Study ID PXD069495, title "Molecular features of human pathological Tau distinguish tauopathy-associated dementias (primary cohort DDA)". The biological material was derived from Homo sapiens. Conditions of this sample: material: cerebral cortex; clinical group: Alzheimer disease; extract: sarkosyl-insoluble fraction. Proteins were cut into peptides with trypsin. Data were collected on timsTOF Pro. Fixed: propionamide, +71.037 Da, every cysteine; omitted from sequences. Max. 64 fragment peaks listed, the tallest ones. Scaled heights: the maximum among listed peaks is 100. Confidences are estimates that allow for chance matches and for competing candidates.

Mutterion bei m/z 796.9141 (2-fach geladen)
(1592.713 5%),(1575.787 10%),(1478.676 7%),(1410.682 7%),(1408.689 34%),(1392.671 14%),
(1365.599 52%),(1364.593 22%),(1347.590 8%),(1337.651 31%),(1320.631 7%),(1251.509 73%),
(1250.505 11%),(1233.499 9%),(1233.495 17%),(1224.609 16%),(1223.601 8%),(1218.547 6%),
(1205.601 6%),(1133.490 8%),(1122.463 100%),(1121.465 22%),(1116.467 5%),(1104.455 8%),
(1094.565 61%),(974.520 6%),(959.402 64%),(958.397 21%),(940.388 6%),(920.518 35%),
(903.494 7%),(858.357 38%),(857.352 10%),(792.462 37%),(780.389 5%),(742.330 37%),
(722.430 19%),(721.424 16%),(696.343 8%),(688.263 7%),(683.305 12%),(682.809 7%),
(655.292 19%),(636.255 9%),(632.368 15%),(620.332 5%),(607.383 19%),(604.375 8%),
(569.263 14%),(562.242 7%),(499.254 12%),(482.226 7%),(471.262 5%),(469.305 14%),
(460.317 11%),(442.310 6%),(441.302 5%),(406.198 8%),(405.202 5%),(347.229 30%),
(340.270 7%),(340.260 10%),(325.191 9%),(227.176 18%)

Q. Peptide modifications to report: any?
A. The answer is no.

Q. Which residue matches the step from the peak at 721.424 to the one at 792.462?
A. The gap is 71.038, which matches alanine (A), residue mass 71.037.

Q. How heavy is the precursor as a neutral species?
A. With 1.00728 as the proton mass, (m/z − 1.00728) × 2 = 1591.814 Da.

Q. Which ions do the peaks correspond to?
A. 347.229 [y3 +SIK]; 460.317 [y4 +I]; 607.383 [y5 +F]; 721.424 [y6 +N]; 792.462 [y7 +A]; 920.518 [y8 +Q]; 1094.565 [y9 +C]; 1223.601 [y10 +E]; 1337.651 [y11 +N]; 1408.689 [y12 +A]; 499.254 [b5]; 903.494 [y8-NH3]; 1205.601 [y10-H2O]; 1320.631 [y11-NH3]; 696.343 [y12-NH3²⁺]; 482.226 [b5-NH3]; 655.292 [b6-H2O]; 1116.467 [b10-NH3]

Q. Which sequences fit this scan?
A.
1. AIANECQANFISIK (confidence 0.99)

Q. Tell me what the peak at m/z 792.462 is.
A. That's y7 at m/z 792.462, in other words the last 7 residues (ANFISIK), charge 1+.

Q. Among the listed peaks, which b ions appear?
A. b5.

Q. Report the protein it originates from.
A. Transitional endoplasmic reticulum ATPase (VCP, P55072), residues 530 to 543.

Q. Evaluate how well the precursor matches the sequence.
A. Using the theoretical m/z of 796.9087, one obtains an error of +6.8 ppm.